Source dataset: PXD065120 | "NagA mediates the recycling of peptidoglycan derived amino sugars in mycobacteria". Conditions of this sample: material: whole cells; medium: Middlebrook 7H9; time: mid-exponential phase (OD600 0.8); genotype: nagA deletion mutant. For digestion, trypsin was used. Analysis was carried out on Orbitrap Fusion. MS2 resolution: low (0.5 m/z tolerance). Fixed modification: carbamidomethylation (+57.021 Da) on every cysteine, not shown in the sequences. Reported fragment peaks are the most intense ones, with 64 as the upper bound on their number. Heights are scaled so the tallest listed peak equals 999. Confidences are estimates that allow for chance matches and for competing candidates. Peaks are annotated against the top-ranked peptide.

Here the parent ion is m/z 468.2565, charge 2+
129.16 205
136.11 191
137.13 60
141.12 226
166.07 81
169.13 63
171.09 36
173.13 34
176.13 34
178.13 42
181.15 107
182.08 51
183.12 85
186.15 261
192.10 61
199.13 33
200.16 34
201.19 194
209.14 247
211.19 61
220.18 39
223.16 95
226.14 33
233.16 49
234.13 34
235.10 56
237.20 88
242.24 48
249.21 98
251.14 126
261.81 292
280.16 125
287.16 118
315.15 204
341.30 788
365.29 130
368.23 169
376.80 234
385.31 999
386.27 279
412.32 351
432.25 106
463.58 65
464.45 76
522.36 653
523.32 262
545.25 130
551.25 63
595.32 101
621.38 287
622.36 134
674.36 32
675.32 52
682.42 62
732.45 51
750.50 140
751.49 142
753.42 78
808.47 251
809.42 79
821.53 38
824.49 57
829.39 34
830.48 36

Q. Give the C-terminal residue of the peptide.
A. R, arginine.

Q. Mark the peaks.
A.
  385.31 y3
  522.36 y4
  261.81 y4++
  621.38 y5
  750.50 y6
  821.53 y7
  186.15 b3
  315.15 b4
  551.25 b6
  368.23 y3-NH3
  732.45 y6-H2O
  287.16 a4
  386.27 y3 M+1
  523.32 y4 M+1
  622.36 y5 M+1

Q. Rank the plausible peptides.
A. GGAEVHPLR
Reliability: 0.99

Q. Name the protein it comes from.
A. Cholesterol oxidase (MSMEG_1604, A0QSU5), residues 220 to 228.

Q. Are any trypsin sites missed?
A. None present.